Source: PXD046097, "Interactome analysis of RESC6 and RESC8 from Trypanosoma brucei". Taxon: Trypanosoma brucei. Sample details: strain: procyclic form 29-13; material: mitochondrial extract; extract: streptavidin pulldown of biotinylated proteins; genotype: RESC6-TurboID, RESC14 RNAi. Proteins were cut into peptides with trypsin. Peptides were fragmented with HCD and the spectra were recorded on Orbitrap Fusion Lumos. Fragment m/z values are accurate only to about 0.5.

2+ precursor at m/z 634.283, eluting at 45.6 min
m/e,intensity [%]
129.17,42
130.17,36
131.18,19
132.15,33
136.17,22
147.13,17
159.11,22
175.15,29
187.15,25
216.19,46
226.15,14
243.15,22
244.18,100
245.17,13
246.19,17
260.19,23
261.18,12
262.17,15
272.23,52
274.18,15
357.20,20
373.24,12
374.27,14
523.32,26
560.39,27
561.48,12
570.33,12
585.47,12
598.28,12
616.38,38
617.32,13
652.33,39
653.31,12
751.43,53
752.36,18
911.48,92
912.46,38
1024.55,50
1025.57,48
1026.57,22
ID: GWLC(+57.02)VEC(+57.02)STR
P(correct): 0.99
PTMs: carbamidomethylation on C4 and carbamidomethylation on C7; Calculated monoisotopic mass: 1266.5485 Da; Bond coverage: 6 of 9; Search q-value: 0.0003; From protein: RanBP2-type domain-containing protein (Tb10.70.1110, Q38B21); Protein's organism: Trypanosoma brucei; Precursor neutral mass: 1266.551 Da; Order not fixed by the main ion series: G1-W2, C7-T9
Peak assignments: 159.11 -> immonium W; 175.15 -> y1; 216.19 -> a2; 226.15 -> b2-H2O; 244.18 -> b2; 357.20 -> b3; 523.32 -> y4; 598.28 -> b5-H2O; 616.38 -> b5; 617.32 -> b5 isotope; 652.33 -> y5; 653.31 -> y5 isotope; 751.43 -> y6; 752.36 -> y6 isotope; 911.48 -> y7; 912.46 -> y7 isotope; 1024.55 -> y8